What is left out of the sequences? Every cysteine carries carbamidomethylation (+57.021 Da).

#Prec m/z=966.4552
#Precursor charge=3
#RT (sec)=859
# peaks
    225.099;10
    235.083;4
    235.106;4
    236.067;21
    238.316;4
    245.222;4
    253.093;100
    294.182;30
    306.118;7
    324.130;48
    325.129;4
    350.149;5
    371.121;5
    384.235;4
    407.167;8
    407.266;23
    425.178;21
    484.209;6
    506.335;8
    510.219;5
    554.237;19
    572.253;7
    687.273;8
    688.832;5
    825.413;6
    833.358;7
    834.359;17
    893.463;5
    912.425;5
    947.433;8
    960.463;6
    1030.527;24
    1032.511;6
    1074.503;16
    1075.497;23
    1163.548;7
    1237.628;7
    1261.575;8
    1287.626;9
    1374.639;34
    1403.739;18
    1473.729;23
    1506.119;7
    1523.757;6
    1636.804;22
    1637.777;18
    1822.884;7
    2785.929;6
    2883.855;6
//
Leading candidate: DHATFN[Deamidated]FLQWYVSEQHEEEVLFK
Probability: 99%
Formula: C135H185N31O41
Mass error: +3.2 ppm
Explained intensity: 73%
Protein match: Bacterial non-heme ferritin (ftnA, P52093)
Position in protein: 113-135
Protein's organism: Helicobacter pylori
Observed mass: 2896.344 Da
Order not shown by the fragments: D1-H2, E14-Q15, F22-K23
Peaks accounted for: 225.099 a2 | 235.083 b2-H2O | 253.093 b2 | 294.182 y2 | 306.118 b3-H2O | 324.130 b3 | 350.149 WY internal | 407.167 b4-H2O | 407.266 y3 | 425.178 b4 | 506.335 y4 | 554.237 b5-H2O | 572.253 b5 | 687.273 b6 | 893.463 y7 | 947.433 b8 | 960.463 p-H2O+++ | 1030.527 y8 | 1032.511 y16++ | 1075.497 b9 | 1163.548 y18++ | 1261.575 b10 | 1287.626 y10 | 1374.639 y11 | 1473.729 y12 | 1636.804 y13 | 1822.884 y14

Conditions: Experimental condition: organism: Helicobacter pylori. Proteolysis was carried out with trypsin.